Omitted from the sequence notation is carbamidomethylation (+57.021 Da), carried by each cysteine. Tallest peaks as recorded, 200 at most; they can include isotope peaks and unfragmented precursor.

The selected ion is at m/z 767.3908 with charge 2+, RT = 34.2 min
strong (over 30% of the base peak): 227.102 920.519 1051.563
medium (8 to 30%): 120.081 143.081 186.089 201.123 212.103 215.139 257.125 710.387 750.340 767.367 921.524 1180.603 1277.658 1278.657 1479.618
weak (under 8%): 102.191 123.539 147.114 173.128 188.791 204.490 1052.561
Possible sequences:
1) AANPEMPLSFTISR - 0.90
Elemental formula: C67H108N18O21S
Calculated mass: 1532.7657 Da
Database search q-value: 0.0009
Order taken from the database: P7-L8, S9-R14
Fragment ions:
120.081	Imm-F
143.081	b2
173.128	int(LS-CO)
186.089	int(AN)
201.123	int(LS)
212.103	int(NP)
215.139	int(TI)
227.102	int(PE)
257.125	b3
710.387	y6
920.519	y8
921.524	y8 isotope
1051.563	y9
1052.561	y9 isotope
1180.603	y10
1277.658	y11
1278.657	y11 isotope

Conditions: The protein sample was treated with trypsin for digestion. Acquisition: HCD on Orbitrap Exploris 240.